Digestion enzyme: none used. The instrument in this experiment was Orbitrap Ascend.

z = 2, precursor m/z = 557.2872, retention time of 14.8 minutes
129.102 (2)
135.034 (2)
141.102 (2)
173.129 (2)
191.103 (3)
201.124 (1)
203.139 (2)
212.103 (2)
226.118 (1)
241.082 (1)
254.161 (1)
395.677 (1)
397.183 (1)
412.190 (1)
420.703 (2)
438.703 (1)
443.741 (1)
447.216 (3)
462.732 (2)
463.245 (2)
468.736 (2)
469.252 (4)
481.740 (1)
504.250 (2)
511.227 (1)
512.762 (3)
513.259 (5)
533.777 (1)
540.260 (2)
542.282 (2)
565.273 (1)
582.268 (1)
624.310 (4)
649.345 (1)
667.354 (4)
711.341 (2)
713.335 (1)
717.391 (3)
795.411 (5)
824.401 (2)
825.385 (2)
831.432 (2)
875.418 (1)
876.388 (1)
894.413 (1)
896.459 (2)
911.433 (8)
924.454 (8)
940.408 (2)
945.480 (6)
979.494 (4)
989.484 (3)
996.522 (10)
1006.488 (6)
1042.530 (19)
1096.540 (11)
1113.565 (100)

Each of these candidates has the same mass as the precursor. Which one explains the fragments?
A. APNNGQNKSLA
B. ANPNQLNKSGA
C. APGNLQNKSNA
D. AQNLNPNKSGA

A, that is, APNNGQNKSLA. Matched b and y ion counts: 10 for A, 5 for B, 4 for C and 2 for D.

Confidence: 99%
Peak assignments: a(2) (141.102), y(2) (203.139), b(4) (397.183), b(9)-H2O++ (447.216), b(10)-NH3++ (504.250), internal PNNGQ (511.227), b(10)++ (512.762), y(10)-NH3++ (513.259), b(6) (582.268), y(7) (717.391), b(8) (824.401), y(8) (831.432), b(9)-NH3 (894.413), b(9) (911.433), y(9) (945.480), y(10) (1042.530), precursor (1113.565)